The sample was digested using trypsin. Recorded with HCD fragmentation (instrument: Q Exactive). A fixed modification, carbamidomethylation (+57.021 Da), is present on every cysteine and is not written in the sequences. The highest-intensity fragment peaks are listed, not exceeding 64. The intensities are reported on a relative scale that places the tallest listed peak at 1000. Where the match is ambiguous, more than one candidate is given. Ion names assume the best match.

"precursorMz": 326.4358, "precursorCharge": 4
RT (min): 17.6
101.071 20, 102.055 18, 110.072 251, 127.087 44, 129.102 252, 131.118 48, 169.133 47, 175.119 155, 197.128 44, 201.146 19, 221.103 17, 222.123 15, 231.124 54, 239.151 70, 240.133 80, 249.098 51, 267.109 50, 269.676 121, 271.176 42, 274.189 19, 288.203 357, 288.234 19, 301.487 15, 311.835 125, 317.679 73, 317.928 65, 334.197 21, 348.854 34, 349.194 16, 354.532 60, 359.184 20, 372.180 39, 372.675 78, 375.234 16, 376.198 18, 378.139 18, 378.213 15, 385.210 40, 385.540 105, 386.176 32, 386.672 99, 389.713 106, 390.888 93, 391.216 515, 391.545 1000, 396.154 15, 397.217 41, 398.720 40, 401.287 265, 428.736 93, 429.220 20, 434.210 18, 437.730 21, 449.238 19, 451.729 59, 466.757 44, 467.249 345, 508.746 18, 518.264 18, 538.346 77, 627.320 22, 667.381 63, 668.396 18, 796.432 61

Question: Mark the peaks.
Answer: 175.12 -> y1, 288.20 -> y2, 401.29 -> y3, 201.15 -> y3^2, 538.35 -> y4, 269.68 -> y4^2, 667.38 -> y5, 334.20 -> y5^2, 796.43 -> y6, 398.72 -> y6^2, 467.25 -> y7^2, 311.84 -> y7^3, 354.53 -> y8^3, 397.22 -> y9^3, 451.73 -> b7^2, 301.49 -> b7^3, 271.18 -> y2-NH3, 389.71 -> y6-H2O^2, 378.14 -> HQ(+0.98)E-H2O internal, 396.15 -> HQ(+0.98)E internal, 101.07 -> imm. Q, 102.06 -> imm. E, 110.07 -> imm. H

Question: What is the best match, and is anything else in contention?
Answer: IQKHQ(+0.98)EHILR, probability 0.98

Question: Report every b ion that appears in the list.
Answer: b7.